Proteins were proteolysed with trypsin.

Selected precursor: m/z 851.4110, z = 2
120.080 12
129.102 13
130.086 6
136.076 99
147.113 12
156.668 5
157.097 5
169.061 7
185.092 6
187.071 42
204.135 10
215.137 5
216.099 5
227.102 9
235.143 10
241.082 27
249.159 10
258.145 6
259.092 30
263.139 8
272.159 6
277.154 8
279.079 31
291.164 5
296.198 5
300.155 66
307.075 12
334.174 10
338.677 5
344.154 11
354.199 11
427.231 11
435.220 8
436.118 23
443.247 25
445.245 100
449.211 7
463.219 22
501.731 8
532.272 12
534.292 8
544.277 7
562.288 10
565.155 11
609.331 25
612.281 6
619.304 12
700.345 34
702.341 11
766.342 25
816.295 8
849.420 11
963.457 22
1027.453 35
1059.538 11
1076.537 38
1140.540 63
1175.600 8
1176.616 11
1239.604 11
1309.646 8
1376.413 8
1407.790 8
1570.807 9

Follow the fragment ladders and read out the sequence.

The neutral mass is 1700.807 Da for the 2+ precursor at m/z 851.4110.

y ions, from the C-terminus, starting at water plus a proton (19.018):
y1 147.113: +128.095 = K
y2 204.135: +57.022 = G
y3 291.164: +87.029 = S
y5 445.245: +154.081 = a gap that may be G + P (this step gives no order)
y6 532.272: +87.027 = S
y7 619.304: +87.032 = S
y8 766.342: +147.038 = M(+15.99)
y10 1027.453: +261.111 = a gap that may be F + N (this step gives no order)
y11 1140.540: +113.087 = L/I
y12 1239.604: +99.064 = V
What is left from the last y ion to MH+: 462.21 = residues not identified by this step

b fragments, read from the N-terminus, starting with one proton (1.007):
b? 187.071: +186.064 = a gap that may be W, or A + D, or E + G (this step gives no order)
b? 300.155: +113.084 = L/I
b? 463.219: +163.064 = Y
b? 562.288: +99.069 = V

The steps fix [gap 186.064]LYVL[gap 261.111]M(+15.99)SS[gap 154.081]SGK, where a mass stands for residues that they leave open. L stands for leucine or isoleucine, which have the same mass.

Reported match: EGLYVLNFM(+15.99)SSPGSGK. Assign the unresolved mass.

The gap of 186.064 is EG, calculated 186.064.
The gap of 261.111 is NF, calculated 261.111.
The gap of 154.081 is PG, calculated 154.074.
Its calculated mass is 1700.808 Da, and the precursor gives 1700.807.

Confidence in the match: 0.99
Fragment ions: 445.245 y5+; 136.076 imm. Y; 300.155 b3+; 1140.540 y11+; 187.071 b2+; 1076.537 y11-CH4SO+; 1027.453 y10+; 766.342 y8+; 463.219 b4+; 963.457 y10-CH4SO+; 129.102 y1-H2O+; 619.304 y7+; 120.080 imm. F; 147.113 y1+; 532.272 y6+; 427.231 y5-H2O+; 702.341 y8-CH4SO+; 1239.604 y12+; 235.143 internal YV-CO; 562.288 b5+; 334.174 internal GLY; 249.159 internal LY-CO; 204.135 y2+; 1175.600 y12-CH4SO+; 534.292 a5+; 435.220 a4+; 277.154 internal LY; 263.139 internal YV; 544.277 b5-H2O+; 169.061 b2-H2O+; 130.086 y1-NH3+; 185.092 internal SP; 272.159 a3+; 291.164 y3+; 157.097 internal SP-CO